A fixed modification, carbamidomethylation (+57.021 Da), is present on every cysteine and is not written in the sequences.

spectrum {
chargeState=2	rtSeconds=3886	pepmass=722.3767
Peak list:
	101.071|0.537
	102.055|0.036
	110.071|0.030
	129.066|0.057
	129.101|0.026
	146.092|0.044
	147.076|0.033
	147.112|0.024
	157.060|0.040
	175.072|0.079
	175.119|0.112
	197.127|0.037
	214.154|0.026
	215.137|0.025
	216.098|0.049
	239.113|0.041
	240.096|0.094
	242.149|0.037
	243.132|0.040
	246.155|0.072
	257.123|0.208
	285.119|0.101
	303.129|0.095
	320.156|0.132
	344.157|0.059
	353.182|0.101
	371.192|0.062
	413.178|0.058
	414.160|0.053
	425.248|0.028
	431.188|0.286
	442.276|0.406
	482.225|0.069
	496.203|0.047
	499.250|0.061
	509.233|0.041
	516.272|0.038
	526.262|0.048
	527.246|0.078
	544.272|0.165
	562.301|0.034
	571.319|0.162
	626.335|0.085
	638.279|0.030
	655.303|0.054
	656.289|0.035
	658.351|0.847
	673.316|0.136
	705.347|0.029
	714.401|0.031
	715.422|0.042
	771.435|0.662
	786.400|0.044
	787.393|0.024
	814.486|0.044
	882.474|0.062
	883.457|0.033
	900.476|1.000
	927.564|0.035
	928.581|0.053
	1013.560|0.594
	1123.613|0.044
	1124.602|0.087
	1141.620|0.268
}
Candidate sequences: {"SSQQLEISEPVAR": "99%"}
Monoisotopic mass: 1442.7365 Da | Precursor error: +1.6 ppm | Bonds covered: 10 of 12 | Stretches of unproven order: P10-V11
Peaks accounted for: imm(Q) at 101.071; imm(E) at 102.055; a2 at 147.076; b2-18 at 157.060; b2 at 175.072; y1 at 175.119; internal-PV at 197.127; internal-QL-28 at 214.154; internal-LE-28 at 215.137; internal-SQ at 216.098; internal-QL at 242.149; internal-LE at 243.132; y2 at 246.155; internal-QQ at 257.123; b3-18 at 285.119; b3 at 303.129; internal-SQQ at 344.157; internal-QLE-18 at 353.182; internal-QLE at 371.192; b4-18 at 413.178; b4-17 at 414.160; y4-17 at 425.248; b4 at 431.188; y4 at 442.276; internal-QQLE at 499.250; b5-18 at 526.262; b5-17 at 527.246; b5 at 544.272; y5 at 571.319; y11-18^2+ at 626.335; b6-18 at 655.303; b6-17 at 656.289; y6 at 658.351; b6 at 673.316; y7 at 771.435; b7 at 786.400; y8-18 at 882.474; y8-17 at 883.457; y8 at 900.476; y9 at 1013.560; y10-18 at 1123.613; y10-17 at 1124.602; y10 at 1141.620

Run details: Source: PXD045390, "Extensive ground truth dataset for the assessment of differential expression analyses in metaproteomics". The protease here was trypsin. Acquired on Orbitrap Exploris 480 with HCD.